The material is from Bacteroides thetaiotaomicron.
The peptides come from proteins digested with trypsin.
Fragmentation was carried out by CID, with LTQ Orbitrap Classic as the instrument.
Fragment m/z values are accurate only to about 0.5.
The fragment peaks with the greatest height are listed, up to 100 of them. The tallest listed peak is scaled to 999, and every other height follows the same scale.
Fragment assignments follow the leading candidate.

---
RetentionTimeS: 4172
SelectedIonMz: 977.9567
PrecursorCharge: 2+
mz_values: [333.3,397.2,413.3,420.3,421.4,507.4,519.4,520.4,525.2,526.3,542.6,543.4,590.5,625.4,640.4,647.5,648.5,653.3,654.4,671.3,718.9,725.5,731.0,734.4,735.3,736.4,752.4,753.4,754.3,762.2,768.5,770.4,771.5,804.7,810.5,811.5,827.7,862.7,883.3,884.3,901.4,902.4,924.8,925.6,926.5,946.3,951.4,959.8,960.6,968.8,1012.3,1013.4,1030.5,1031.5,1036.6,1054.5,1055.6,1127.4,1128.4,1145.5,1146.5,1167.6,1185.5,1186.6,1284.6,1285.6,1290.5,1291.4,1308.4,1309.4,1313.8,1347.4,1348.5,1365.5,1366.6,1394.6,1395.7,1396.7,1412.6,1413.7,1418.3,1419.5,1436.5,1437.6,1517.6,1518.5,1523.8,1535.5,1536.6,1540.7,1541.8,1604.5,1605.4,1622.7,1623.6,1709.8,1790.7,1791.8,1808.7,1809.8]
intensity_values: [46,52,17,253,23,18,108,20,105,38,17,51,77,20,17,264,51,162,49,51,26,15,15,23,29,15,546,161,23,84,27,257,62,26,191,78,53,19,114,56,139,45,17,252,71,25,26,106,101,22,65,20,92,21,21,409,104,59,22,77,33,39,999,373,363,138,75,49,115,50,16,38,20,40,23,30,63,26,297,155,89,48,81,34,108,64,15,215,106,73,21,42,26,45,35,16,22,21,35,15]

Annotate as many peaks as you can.
333.3 -> y3 | 397.2 -> b4-H2O | 420.3 -> y4 | 421.4 -> y4 13C | 519.4 -> y5 | 520.4 -> y5 13C | 525.2 -> b5-H2O | 543.4 -> b5 | 590.5 -> y6 | 647.5 -> y7 | 648.5 -> y7 13C | 653.3 -> b6-H2O | 671.3 -> b6 | 752.4 -> b7-H2O | 770.4 -> b7 | 771.5 -> b7 13C | 810.5 -> y8 | 811.5 -> y8 13C | 883.3 -> b8-H2O | 901.4 -> b8 | 902.4 -> b8 13C | 925.6 -> y9 | 926.5 -> y9 13C | 1030.5 -> b9 | 1031.5 -> b9 13C | 1036.6 -> y10-H2O | 1054.5 -> y10 | 1055.6 -> y10 13C | 1127.4 -> b10-H2O | 1145.5 -> b10 | 1146.5 -> b10 13C | 1167.6 -> y11-H2O | 1185.5 -> y11 | 1186.6 -> y11 13C | 1284.6 -> y12 | 1285.6 -> y12 13C | 1290.5 -> b11-H2O | 1291.4 -> b11-H2O 13C | 1308.4 -> b11 | 1309.4 -> b11 13C | 1365.5 -> b12 | 1366.6 -> b12 13C | 1395.7 -> y13-NH3 | 1396.7 -> y13-NH3 13C | 1412.6 -> y13 | 1413.7 -> y13 13C | 1436.5 -> b13 | 1437.6 -> b13 13C | 1517.6 -> b14-H2O | 1518.5 -> b14-H2O 13C | 1540.7 -> y14 | 1541.8 -> y14 13C | 1622.7 -> b15 | 1623.6 -> b15 13C | 1709.8 -> b16 | 1790.7 -> b17-H2O

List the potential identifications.
EGDLQQVMEDYGAVSSVK
Confidence: very strong, 99%
Could also be: -

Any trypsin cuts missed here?
No missed cleavages.

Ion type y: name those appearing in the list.
y3, y4, y5, y6, y7, y8, y9, y10, y11, y12, y13 and y14.